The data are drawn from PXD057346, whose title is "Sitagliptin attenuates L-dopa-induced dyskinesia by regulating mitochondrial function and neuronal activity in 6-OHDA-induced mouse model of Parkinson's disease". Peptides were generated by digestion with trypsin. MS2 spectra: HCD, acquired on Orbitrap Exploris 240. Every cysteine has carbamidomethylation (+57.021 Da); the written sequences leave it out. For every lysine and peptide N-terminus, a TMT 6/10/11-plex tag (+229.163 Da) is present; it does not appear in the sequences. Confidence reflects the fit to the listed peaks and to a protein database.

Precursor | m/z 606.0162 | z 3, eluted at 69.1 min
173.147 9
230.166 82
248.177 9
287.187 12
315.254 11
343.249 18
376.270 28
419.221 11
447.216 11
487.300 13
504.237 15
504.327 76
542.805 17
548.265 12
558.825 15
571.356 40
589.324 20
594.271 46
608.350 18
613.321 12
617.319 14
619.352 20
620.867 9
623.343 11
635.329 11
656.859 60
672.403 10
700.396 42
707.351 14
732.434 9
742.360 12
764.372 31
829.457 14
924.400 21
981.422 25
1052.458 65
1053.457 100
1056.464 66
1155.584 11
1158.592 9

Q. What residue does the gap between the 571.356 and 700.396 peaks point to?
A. The spacing comes out at 129.040. That corresponds to glutamate (E), residue mass 129.043.

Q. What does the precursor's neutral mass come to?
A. Neutral mass: 1815.027 Da; formula: (m/z − 1.00728) × 3.

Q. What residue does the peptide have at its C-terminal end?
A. That is lysine (K).

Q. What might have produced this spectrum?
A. IIDEIRDLN(+0.98)QK
Match confidence: firm

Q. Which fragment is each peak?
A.
- 230.166: whole tag
- 315.254: a1
- 343.249: b1
- 376.270: y1
- 487.300: y2-NH3
- 504.327: y2
- 542.805: b7++
- 558.825: y7++
- 571.356: b3
- 619.352: y3
- 623.343: y8++
- 656.859: b9++
- 672.403: a4
- 700.396: b4
- 732.434: y4

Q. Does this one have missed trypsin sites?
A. 1 found, after R6.